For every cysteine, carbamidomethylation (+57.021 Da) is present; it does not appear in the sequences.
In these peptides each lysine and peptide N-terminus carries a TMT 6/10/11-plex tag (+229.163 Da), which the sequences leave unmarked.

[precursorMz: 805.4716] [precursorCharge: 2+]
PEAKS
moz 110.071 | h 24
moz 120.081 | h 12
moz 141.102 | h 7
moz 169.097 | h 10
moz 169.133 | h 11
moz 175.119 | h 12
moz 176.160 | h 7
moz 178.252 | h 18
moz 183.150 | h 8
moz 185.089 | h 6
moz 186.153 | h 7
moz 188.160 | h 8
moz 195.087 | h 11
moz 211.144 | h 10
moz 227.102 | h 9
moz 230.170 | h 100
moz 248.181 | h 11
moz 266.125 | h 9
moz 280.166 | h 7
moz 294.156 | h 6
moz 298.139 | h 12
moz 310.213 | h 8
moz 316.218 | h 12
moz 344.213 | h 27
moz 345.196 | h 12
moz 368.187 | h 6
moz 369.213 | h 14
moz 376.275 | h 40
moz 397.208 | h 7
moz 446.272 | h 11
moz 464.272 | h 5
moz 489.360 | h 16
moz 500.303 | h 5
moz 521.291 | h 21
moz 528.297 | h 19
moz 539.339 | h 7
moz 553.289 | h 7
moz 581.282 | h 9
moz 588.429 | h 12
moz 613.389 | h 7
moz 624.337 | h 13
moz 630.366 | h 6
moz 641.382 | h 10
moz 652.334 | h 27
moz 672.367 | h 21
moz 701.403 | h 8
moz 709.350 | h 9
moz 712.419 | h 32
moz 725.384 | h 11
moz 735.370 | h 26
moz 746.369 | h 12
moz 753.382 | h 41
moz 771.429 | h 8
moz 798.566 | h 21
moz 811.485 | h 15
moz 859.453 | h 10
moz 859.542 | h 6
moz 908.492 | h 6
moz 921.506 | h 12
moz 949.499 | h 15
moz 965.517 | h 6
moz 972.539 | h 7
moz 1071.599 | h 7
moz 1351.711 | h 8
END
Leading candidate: DLCQLLVYK 0.90
PTMs: only the fixed ones | Monoisotopic mass: 1608.9315 Da | Matched intensity: 22% | Backbone bonds with an ion: 6 of 8 | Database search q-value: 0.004 | Protein match: Growth factor receptor-bound protein 10 (GRB10, Q13322) | Position in protein: 192-200 | Organism: Homo sapiens | Measured neutral mass: 1608.929 Da
Peak identities: {"230.17": "whole tag", "345.20": "b1", "376.28": "y1", "539.34": "y2", "746.37": "b4", "859.45": "b5", "972.54": "b6", "1071.60": "b7"}

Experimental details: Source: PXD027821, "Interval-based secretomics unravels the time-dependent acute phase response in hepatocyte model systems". Derived from Homo sapiens. Conditions of this sample: material: secretome (cell culture supernatant). Digestion: trypsin. The peptides were measured on Q Exactive.